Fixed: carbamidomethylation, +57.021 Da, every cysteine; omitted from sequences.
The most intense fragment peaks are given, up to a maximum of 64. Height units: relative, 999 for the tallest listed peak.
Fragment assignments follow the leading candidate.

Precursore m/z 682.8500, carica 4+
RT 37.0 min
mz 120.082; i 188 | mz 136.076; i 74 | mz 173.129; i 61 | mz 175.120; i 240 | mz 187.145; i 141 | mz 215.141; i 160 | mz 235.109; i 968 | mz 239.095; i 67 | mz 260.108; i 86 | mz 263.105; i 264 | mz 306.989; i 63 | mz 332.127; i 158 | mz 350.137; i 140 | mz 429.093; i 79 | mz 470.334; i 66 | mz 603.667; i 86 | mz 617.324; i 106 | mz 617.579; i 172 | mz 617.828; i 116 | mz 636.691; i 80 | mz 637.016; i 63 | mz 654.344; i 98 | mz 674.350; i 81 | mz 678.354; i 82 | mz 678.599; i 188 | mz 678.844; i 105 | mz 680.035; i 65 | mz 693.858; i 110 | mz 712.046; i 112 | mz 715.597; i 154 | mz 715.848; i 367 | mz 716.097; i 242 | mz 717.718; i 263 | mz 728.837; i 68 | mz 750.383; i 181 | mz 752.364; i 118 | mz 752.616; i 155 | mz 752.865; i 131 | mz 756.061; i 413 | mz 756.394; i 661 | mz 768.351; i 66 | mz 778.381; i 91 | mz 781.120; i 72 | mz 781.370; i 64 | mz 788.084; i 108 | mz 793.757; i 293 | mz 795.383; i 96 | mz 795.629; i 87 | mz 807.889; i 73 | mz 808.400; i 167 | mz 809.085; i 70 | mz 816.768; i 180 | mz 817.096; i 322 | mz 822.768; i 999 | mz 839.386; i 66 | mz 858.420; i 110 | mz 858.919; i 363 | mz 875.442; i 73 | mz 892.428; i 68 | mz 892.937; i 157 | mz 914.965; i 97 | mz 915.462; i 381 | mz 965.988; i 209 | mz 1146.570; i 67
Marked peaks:
y20^3+ 822.768
a2 235.109
y18^3+ isotope 756.394
y18^3+ 756.061
y19^3+ 793.757
b2 263.105
y17^3+ 717.718
y1 175.120
immonium F 120.082
precursor-NH3^4+ 678.599
y20^4+ isotope 617.579
b3-H2O 332.127
b3 350.137
y20^4+ 2nd isotope 617.828
y20^4+ 617.324
precursor-NH3^4+ isotope 678.844
y14^3+ 603.667
precursor-H2O^4+ 678.354
y15^3+ 636.691
b20^3+ 809.085
Assignment: DFSLDNEVHSSFIHRRLRSQER
Probability: 0.90
Molecular formula: C116H182N40O37; Calculated mass: 2727.3590 Da; Intensity explained: 50%; Bonds covered: 8 of 21; From protein: Bone morphogenetic protein 7 (BMP7, P18075); Species: Homo sapiens; Neutral mass: 2727.371 Da; Residues the ladder does not order: D1-F2, N6-E7, H9-Q20

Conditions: In terms of species, the sample is from Homo sapiens. Peptide fragmentation: HCD.